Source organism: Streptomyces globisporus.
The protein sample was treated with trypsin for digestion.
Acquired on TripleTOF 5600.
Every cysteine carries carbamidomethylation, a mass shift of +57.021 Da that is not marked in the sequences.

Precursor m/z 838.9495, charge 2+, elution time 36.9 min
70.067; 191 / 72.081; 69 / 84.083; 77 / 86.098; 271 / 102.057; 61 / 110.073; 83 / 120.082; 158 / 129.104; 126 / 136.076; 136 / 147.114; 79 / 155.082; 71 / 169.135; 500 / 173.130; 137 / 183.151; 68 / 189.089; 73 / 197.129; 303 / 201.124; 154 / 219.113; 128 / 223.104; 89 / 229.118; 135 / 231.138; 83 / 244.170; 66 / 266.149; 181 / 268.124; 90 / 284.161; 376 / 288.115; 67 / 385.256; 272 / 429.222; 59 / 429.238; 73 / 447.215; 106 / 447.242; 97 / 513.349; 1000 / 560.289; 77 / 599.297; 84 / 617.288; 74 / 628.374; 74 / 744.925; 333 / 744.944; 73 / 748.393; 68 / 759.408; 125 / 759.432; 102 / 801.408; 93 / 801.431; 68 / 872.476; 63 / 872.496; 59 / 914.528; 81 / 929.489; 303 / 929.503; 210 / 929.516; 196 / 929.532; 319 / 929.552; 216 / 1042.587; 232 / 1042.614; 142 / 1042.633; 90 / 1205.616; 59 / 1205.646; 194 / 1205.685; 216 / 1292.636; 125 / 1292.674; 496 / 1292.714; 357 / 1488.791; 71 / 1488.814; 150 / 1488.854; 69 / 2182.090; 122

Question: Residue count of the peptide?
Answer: Number of residues: 15.

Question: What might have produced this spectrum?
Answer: STPVSYLGLMDPLRK - 0.99

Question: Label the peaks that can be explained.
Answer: {"imm. P": 70.067, "imm. V": 72.081, "imm. L/I": 86.098, "y1-H2O": 129.104, "imm. Y": 136.076, "y1": 147.114, "b2": 189.089, "internal-PVS-H2O": 266.149, "b3-H2O": 268.124, "internal-PVS": 284.161, "y4": 513.349, "b6-H2O": 617.288, "y5": 628.374, "y13 2+": 744.925, "b7": 748.393, "y6": 759.408, "y7": 872.496, "y8": 929.516, "y9": 1042.614, "y10": 1205.685, "y11": 1292.714, "y13": 1488.814}

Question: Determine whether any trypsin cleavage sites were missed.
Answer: Missed cleavages: 1; C-terminal to R14.

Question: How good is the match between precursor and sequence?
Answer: Against the calculated m/z of 838.9556, the error is -7.3 ppm.

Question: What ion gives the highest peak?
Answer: mz=513.349; ion=y4; description=the last 4 residues (PLRK), charge 1+